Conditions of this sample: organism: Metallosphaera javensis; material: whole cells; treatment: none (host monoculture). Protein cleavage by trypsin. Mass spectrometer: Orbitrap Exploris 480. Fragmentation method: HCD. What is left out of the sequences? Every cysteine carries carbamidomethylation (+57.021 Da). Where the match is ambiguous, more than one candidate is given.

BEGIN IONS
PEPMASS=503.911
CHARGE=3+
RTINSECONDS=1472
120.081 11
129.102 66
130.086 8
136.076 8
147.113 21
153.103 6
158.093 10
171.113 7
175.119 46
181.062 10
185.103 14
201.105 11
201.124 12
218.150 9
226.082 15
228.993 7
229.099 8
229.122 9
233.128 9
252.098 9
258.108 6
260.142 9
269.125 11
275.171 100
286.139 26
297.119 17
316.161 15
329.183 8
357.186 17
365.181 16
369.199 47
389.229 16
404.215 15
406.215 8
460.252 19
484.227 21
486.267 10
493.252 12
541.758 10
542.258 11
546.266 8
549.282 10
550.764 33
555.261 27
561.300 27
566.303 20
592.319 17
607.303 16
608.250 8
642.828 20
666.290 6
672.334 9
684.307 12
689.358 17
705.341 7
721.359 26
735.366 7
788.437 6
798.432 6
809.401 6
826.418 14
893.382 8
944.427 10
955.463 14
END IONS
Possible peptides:
1. [-17.0265]-QNAIRPYEADGHR, 0.99
Modified residues: cyclisation to pyroglutamate on the N-terminus; Elemental formula: C64H96N22O21; Theoretical neutral mass: 1508.7120 Da; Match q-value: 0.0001; Order not fixed by the main ion series: Q1-N2, P6-Y7, G11-H12
Peaks accounted for: 175.119 y1, 369.199 y3, 185.103 y3++, 484.227 y4, 555.261 y5, 684.307 y6, 944.427 y8, 550.764 y9++, 607.303 y10++, 642.828 y11++, 226.082 b2, 297.119 b3, 566.303 b5, 826.418 b7, 955.463 b8, 158.093 y1-NH3, 666.290 y6-H2O, 541.758 y9-H2O++, 542.258 y9-NH3++, 549.282 b5-NH3, 809.401 b7-NH3, 269.125 a3, 546.266 int RPYE, 136.076 imm(Y)
Probably mixed in: IHGGAGVEVQTGVER, 3+, precursor 503.60. Ions: 460.252 y4, 493.252 b6, 561.300 y5, 592.319 b7, 689.358 y6, 721.359 b8